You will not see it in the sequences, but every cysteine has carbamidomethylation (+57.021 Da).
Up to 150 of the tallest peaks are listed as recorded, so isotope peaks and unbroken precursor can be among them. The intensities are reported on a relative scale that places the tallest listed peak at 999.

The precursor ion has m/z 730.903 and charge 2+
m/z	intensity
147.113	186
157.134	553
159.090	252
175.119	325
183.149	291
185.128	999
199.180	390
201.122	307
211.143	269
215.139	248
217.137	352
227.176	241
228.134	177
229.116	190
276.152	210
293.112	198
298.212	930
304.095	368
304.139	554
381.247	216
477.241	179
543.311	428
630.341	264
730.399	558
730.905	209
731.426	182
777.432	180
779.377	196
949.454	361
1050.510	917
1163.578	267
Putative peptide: ALLLTGDFSPAVEK (firm)
Chemical formula: C67H109N15O21
Intensity explained: 59%
Protein's organism: Bos taurus
Observed mass: 1459.791 Da
Order not shown by the fragments: A1-L2, G6-F8, P10-V12
Peak labels: 147.113 y1, 157.134 a2, 185.128 b2, 199.180 internal LL-28, 201.122 internal VE-28, 215.139 internal LT, 227.176 internal LL, 229.116 internal VE, 276.152 y2, 298.212 b3, 543.311 y5, 630.341 y6, 949.454 y9, 1050.510 y10, 1163.578 y11

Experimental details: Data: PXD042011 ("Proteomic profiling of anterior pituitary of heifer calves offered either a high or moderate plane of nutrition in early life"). Organism of origin: Bos taurus. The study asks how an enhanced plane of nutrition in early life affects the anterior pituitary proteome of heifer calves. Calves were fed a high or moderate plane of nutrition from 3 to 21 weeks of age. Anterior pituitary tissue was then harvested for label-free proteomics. Recorded for this sample: material: anterior pituitary; time: 21 weeks of age. Proteolytic enzyme: trypsin. The measurements used Q Exactive HF as the mass spectrometer and HCD for fragmentation.